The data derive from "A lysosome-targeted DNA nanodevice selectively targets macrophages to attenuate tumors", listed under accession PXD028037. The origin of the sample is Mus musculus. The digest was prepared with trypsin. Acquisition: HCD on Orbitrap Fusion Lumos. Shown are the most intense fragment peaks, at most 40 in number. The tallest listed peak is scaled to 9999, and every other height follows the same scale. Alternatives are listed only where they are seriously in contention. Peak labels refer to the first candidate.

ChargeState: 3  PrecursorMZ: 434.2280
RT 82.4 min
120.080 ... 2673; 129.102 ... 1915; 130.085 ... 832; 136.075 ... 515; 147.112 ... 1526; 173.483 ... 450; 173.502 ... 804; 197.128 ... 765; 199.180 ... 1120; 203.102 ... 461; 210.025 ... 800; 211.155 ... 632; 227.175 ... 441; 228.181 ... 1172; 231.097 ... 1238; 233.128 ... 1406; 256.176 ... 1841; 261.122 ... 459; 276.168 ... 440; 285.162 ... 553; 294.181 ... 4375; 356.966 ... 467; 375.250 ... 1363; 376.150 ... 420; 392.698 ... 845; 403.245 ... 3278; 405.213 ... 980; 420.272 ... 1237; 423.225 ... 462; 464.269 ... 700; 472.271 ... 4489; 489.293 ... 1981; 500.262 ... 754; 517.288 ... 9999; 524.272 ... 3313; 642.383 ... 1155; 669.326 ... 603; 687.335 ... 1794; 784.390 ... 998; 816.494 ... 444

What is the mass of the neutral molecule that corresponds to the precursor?
From (m/z − 1.00728) × 3 we get 1299.662 Da.

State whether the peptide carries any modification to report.
No modification to report.

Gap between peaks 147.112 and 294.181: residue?
The match is phenylalanine (F): gap 147.069, residue mass 147.068.

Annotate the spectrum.
y1: 147.112
y2: 294.181
y3: 423.225
y4: 524.272
y5: 687.335
y6: 784.390
y6++: 392.698
b2: 256.176
b3: 403.245
b4: 517.288
y1-H2O: 129.102
y1-NH3: 130.085
y3-H2O: 405.213
y5-H2O: 669.326
b2-NH3++: 120.080
b4-NH3: 500.262
a2: 228.181
a3: 375.250
a4: 489.293
int(TE-CO): 203.102
int(TE): 231.097
int(PY-CO): 233.128
int(PY): 261.122
imm. Y: 136.075

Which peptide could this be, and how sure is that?
- RVFNPYTEFK [firm]